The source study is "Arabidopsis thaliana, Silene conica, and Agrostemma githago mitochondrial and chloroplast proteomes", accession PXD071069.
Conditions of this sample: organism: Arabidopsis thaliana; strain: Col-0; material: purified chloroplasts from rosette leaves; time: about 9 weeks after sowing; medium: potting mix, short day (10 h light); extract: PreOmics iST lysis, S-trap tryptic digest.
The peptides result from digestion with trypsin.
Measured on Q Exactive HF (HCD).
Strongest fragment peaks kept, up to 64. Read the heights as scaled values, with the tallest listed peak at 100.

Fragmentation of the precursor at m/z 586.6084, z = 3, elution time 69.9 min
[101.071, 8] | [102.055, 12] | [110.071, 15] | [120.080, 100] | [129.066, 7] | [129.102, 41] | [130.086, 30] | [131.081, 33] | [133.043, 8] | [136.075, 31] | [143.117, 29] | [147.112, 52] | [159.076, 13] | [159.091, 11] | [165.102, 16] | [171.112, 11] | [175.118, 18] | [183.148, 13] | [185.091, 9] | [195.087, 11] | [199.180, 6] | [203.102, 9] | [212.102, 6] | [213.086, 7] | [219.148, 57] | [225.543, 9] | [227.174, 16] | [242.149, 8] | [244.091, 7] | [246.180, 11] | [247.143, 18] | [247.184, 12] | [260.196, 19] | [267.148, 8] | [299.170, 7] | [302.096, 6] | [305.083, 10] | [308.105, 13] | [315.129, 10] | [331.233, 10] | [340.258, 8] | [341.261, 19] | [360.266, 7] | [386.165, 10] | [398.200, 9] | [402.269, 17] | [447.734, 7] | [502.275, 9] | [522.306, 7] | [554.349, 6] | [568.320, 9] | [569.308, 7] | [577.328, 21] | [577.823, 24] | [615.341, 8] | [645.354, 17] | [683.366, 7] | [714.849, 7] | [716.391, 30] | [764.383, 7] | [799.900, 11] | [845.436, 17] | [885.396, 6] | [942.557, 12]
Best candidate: VFFC[Carbamidomethyl]NSGTEANEAAIK
P(correct): 0.99
Mods: carbamidomethylation on C4; Monoisotopic mass: 1756.8090 Da; Matched intensity: 45%; Bonds covered: 8 of 15; Precursor neutral mass: 1756.803 Da
Labelled peaks:
102.06 E immonium
120.08 F immonium
129.10 y1-H2O
130.09 y1-NH3
133.04 C(cam) immonium
147.11 y1
219.15 a2
247.14 b2
260.20 y2
315.13 internal EAN
331.23 y3
386.17 internal ANEA
402.27 y4
645.35 y6
716.39 y7
845.44 y8